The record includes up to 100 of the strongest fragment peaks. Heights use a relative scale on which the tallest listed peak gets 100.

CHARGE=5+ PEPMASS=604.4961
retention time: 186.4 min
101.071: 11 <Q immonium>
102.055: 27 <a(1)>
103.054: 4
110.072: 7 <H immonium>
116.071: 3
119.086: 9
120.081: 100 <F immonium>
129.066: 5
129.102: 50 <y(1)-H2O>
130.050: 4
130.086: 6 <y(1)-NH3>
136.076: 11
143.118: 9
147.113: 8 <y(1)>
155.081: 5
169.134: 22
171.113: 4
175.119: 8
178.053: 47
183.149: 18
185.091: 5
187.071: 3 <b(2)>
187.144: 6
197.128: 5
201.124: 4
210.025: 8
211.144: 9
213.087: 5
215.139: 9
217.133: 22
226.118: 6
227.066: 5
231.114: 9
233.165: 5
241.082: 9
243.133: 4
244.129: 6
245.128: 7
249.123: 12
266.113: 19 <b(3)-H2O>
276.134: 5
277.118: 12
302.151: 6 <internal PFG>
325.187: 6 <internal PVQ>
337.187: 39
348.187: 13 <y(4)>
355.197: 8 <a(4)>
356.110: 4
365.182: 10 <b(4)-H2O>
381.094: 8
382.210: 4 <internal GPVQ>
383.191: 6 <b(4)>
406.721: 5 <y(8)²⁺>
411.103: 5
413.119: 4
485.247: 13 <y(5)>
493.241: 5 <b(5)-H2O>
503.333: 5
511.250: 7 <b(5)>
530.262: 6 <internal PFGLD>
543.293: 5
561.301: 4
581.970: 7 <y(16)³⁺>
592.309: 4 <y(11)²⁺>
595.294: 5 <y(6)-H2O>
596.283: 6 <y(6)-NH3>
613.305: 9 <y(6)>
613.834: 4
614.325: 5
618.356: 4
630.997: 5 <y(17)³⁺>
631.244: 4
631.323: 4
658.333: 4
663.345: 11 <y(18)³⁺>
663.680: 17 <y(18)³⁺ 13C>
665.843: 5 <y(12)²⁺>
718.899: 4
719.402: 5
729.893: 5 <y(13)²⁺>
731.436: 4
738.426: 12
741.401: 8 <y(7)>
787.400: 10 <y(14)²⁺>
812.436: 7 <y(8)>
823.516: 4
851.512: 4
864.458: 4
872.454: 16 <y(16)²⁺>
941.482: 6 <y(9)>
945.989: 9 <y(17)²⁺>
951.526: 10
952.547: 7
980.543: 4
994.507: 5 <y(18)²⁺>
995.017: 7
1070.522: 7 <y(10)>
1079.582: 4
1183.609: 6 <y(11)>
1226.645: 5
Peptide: EGPVQFEEDPFGLDKFLEEAKQHGGSK
P(correct): 99%
PTMs: none; Elemental formula: C135H200N34O45; Monoisotopic mass: 3017.4407 Da; Share of listed intensity explained: 49%; Cleavages seen: 18 of 26; From protein: SNW domain-containing protein 1 (SNW1, Q13573); Observed mass: 3017.444 Da

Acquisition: Organism of origin: Homo sapiens. The study maps proteome changes in primary human peripheral blood mononuclear cells upon inflammatory stimulation and the counter-regulation by dexamethasone. This dataset holds the nuclear protein fraction of inflammation-stimulated cells from three donors, each split into four parts measured in duplicate. Experimental condition: material: peripheral blood mononuclear cells; treatment: inflammatory stimulation; extract: nuclear proteins; method: Q Exactive LC-MS/MS. The digestion used trypsin. Fragmentation used: HCD.